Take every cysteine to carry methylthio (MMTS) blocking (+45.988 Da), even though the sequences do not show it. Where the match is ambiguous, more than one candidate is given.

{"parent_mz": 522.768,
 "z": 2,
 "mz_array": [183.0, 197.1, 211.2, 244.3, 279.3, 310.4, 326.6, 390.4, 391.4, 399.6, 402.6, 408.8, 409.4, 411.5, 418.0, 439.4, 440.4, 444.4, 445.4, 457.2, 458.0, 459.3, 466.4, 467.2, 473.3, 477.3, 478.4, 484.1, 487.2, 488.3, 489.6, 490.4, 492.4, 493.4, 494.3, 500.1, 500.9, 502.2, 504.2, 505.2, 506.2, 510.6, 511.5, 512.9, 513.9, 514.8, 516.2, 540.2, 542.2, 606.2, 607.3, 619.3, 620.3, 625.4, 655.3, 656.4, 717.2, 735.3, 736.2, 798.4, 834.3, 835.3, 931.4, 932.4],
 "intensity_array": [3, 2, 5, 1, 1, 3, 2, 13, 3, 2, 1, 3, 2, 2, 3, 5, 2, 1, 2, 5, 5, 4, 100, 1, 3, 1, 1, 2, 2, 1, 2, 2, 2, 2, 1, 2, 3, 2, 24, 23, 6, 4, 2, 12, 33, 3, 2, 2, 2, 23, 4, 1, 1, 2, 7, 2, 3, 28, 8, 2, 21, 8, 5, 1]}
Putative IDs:
1) LPVETDTNR (almost certain, 99%)
Chemical formula: C43H73N13O17
Bonds covered: 6 of 8
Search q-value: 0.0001
Protein: Large ribosomal subunit protein mL54 (BEMITA_LOCUS10162, A0A9P0F6V3)
Position in protein: 56-64
Taxon: Bemisia tabaci
Measured neutral mass: 1043.521 Da
Order not shown by the fragments: T7-R9
Peaks accounted for:
183.0 a2
211.2 b2
466.4 y8^2
505.2 y4
506.2 y4 13C
513.9 prec-H2O^2
606.2 y5
607.3 y5 13C
655.3 b6
656.4 b6 13C
717.2 y6-H2O
735.3 y6
736.2 y6 13C
834.3 y7
835.3 y7 13C
931.4 y8
932.4 y8 13C

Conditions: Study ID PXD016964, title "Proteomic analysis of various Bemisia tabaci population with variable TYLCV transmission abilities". Organism(s): Bemisia tabaci. Conditions of this sample: material: whole adult insects; medium: cotton seedlings. The peptides come from proteins digested with trypsin. The peptides were measured on LTQ Orbitrap Velos. MS2 resolution: low (0.5 m/z tolerance).